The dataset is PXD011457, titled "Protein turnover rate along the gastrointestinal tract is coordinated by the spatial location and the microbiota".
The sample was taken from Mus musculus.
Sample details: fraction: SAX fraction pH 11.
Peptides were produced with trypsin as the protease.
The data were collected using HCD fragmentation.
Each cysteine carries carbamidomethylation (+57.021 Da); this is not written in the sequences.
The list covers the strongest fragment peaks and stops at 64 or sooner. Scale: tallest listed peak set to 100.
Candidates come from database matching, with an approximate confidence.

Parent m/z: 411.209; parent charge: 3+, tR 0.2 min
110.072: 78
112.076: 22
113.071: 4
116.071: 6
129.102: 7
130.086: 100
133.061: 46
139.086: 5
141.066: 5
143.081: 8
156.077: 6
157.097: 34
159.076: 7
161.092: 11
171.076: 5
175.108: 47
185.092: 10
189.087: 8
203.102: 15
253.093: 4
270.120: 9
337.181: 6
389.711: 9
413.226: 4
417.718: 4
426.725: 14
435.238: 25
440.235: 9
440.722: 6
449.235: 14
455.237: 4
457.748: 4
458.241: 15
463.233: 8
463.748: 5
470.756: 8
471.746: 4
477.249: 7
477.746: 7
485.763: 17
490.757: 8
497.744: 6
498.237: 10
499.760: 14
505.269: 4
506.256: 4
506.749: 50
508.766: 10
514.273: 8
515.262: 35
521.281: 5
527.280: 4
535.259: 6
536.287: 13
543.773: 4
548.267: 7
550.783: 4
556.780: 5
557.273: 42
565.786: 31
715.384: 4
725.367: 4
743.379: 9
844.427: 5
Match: TTSTTRRGTHN
Probability: 0.99
Other candidates: none
Chemical formula: C47H82N20O19
Monoisotopic mass: 1230.6065 Da
Bond coverage: 5 of 10
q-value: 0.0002
Protein match: Keratin, type II cytoskeletal 7 (Krt7, Q9DCV7)
Observed mass: 1230.605 Da
Assignments: 110.072 is Imm-H | 133.061 is y1+ | 141.066 is int GT-H2O | 159.076 is int GT | 161.092 is int TS-CO | 171.076 is int TS-H2O | 175.108 is a2+ | 185.092 is b2-H2O+ | 189.087 is int TS | 203.102 is b2+ | 253.093 is y2-NH3+ | 270.120 is y2+ | 463.233 is y8-NH3++ | 471.746 is y8++ | 506.256 is y9-H2O++ | 506.749 is y9-NH3++ | 515.262 is y9++ | 556.780 is y10-H2O++ | 557.273 is y10-NH3++ | 565.786 is y10++ | 844.427 is b8-NH3+